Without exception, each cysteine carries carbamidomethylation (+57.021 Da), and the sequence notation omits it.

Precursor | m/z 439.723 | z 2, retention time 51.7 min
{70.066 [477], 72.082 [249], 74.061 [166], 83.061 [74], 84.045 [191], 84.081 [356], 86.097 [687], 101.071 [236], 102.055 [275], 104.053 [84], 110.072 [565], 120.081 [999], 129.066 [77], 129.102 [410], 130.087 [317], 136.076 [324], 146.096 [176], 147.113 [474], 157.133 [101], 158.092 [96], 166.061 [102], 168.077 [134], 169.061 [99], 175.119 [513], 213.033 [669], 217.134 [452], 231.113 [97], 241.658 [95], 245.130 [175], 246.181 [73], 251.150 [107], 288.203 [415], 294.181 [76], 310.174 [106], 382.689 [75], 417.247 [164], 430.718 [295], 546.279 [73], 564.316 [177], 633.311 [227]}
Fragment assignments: y1 = 175.119, y2 = 288.203, y3 = 417.247, y4 = 564.316, b2-H2O = 168.077, b2-NH3 = 169.061, a1 = 101.071, a2 = 158.092, precursor-H2O++ = 430.718, E-H2O immonium = 84.045, L/I immonium = 86.097, E immonium = 102.055, F immonium = 120.081
First choice: QGEFEIR [0.98]
Mods: none
Calculated monoisotopic mass: 877.4294 Da
Explained intensity: 41%
Bonds covered: 4 of 6
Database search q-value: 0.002
Measured neutral mass: 877.431 Da

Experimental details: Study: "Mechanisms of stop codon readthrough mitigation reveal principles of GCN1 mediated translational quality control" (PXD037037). Organisms in this study: Caenorhabditis elegans and Homo sapiens. Proteolysis: trypsin. Spectra were recorded on Q Exactive HF using HCD fragmentation.